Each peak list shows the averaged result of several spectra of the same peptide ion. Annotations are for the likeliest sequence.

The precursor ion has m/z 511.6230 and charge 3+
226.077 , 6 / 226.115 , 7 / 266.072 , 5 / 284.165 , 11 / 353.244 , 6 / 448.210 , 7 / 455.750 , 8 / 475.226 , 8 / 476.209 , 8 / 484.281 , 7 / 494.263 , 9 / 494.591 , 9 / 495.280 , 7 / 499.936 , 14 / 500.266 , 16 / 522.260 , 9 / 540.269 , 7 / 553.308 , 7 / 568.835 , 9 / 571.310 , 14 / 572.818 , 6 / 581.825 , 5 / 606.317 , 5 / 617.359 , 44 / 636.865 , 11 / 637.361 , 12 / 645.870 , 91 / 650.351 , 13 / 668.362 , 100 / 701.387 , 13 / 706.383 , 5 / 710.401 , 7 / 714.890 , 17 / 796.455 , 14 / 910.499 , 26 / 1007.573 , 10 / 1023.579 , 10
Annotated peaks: 668.362 -> y(6), 645.870 -> y(12)++, 617.359 -> y(11)++, 910.499 -> y(8), 796.455 -> y(7), 571.310 -> y(5), 650.351 -> y(6)-H2O, 701.387 -> y(13)-NH3++, 637.361 -> y(12)-NH3++, 636.865 -> y(12)-H2O++, 284.165 -> y(2), 1023.579 -> y(9), 568.835 -> y(10)++, 522.260 -> PSTVH internal, 455.750 -> y(8)++, 484.281 -> y(4), 226.077 -> b(2)-NH3, 606.317 -> b(6)-NH3
Proposed sequence: NQGPLLNKPSTVHK (prob. 0.99)
Chemical formula: C67H113N21O20 | Calculated monoisotopic mass: 1531.8471 Da | Matched intensity: 72%

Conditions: The analysed material came from Zea mays. Fragmentation: CID.